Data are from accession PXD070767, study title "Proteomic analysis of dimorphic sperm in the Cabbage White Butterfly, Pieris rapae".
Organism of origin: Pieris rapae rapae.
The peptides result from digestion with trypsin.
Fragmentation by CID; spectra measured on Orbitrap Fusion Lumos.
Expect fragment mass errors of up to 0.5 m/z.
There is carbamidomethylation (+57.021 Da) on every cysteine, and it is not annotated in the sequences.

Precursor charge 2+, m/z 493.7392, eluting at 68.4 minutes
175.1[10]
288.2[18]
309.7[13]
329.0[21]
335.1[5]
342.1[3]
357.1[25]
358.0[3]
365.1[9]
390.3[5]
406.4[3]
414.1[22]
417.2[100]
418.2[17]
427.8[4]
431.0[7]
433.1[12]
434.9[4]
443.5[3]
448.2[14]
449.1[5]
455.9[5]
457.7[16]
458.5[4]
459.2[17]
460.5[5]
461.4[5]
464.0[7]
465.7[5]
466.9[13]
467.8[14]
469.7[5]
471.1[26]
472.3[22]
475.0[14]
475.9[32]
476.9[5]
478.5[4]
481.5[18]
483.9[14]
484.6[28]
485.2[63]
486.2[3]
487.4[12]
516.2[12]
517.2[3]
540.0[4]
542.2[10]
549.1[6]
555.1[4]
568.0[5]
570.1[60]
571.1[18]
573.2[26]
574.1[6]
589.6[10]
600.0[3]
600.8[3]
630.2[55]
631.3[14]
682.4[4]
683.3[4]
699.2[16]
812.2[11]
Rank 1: LM(ox)HGDELR - fair, 80%
Observed mass: 985.464 Da
Ion assignments: 175.1: y1+ | 288.2: y2+ | 417.2: y3+ | 570.1: b5+ | 699.2: b6+ | 812.2: b7+ | 484.6: parent-H2O++ | 418.2: y3+ M+1 | 571.1: b5+ M+1